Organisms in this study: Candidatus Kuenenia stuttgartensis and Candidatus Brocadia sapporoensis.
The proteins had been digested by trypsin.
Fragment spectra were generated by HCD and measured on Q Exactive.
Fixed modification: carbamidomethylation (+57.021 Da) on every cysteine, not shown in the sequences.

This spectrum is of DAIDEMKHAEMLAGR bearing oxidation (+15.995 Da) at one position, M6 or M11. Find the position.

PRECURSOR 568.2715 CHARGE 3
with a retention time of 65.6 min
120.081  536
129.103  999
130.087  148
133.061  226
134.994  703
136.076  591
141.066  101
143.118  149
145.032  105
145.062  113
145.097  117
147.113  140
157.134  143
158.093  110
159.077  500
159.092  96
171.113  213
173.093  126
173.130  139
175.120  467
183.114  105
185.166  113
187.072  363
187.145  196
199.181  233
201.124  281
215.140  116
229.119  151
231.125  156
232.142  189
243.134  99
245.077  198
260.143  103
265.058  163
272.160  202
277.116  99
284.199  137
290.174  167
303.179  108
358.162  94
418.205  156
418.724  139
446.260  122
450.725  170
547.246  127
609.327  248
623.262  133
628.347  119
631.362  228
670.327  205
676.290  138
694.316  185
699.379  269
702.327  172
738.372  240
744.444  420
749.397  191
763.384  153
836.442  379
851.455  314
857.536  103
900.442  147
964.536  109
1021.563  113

The modification is placed on M11, which gives DAIDEMKHAEM(ox)LAGR. Looking at y8 2+ at 450.725, y7 at 763.384 and y8 at 900.442, the match is with M11, not with M6.

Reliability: 99%
Peaks accounted for: 159.08 (a2), 175.12 (y1), 836.44 (y8-CH4SO), 187.07 (b2), 699.38 (y7-CH4SO), 670.33 (y12-CH4SO 2+), 272.16 (a3), 232.14 (y2), 702.33 (y12 2+), 450.73 (y8 2+), 763.38 (y7), 900.44 (y8), 418.72 (y8-CH4SO 2+), 628.35 (y6-CH4SO), 158.09 (y1-NH3), 964.54 (y9-CH4SO), 303.18 (y3)